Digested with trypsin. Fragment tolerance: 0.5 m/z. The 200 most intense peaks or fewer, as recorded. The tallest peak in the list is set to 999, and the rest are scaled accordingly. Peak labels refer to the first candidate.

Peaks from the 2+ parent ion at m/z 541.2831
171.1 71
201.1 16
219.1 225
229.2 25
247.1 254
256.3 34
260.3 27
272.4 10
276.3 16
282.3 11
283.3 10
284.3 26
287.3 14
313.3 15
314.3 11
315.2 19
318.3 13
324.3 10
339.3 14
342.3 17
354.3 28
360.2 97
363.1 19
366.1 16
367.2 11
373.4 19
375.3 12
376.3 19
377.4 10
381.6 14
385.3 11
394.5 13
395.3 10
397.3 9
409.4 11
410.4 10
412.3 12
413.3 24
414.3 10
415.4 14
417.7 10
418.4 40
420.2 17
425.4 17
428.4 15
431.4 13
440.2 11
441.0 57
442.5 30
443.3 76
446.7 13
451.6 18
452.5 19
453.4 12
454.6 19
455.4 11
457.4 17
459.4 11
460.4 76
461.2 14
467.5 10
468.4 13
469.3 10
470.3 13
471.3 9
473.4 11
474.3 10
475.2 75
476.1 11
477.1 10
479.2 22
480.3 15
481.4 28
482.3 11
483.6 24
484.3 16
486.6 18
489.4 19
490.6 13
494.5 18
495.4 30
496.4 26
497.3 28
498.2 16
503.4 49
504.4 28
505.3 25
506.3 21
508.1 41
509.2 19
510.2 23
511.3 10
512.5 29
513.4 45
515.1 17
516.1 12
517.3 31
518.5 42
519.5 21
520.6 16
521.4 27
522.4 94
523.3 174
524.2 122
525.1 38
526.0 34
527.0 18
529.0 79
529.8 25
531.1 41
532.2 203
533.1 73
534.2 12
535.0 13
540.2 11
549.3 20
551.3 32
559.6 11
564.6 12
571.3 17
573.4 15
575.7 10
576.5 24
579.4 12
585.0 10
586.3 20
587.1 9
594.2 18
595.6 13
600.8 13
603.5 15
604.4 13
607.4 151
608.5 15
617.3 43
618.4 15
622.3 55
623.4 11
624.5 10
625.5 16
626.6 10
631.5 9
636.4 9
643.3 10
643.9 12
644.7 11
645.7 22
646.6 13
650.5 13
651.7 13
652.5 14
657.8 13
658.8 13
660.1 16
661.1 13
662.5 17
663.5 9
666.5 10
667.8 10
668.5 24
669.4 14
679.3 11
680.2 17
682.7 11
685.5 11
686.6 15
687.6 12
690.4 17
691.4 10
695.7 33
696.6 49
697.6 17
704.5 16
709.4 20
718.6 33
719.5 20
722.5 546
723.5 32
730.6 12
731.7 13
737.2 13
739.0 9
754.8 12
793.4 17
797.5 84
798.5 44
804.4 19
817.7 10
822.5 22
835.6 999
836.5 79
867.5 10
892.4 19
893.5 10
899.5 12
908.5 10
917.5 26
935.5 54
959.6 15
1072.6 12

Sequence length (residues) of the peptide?
Length: 9 residues.

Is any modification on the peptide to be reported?
The answer is no.

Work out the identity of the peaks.
260.3 is y2 +LK, 460.4 is y4 +SI, 607.4 is y5 +F, 722.5 is y6 +D, 835.6 is y7 +L, 247.1 is b2 +DM, 360.2 is b3 +L, 475.2 is b4 +D, 622.3 is b5 +F, 822.5 is b7 +SI, 935.5 is b8 +L, 443.3 is y4-NH3, 229.2 is b2-H2O, 917.5 is b8-H2O, 219.1 is a2, 532.2 is precursor-H2O^2+, 476.1 is b4 13C, 608.5 is y5 13C, 623.4 is b5 13C, 723.5 is y6 13C, 836.5 is y7 13C

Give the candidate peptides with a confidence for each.
DMLDFSILK [0.99]

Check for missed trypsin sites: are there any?
Count: 0.

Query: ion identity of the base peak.
Identity of m/z 835.6: y7 - the last 7 residues (LDFSILK), charge 1+.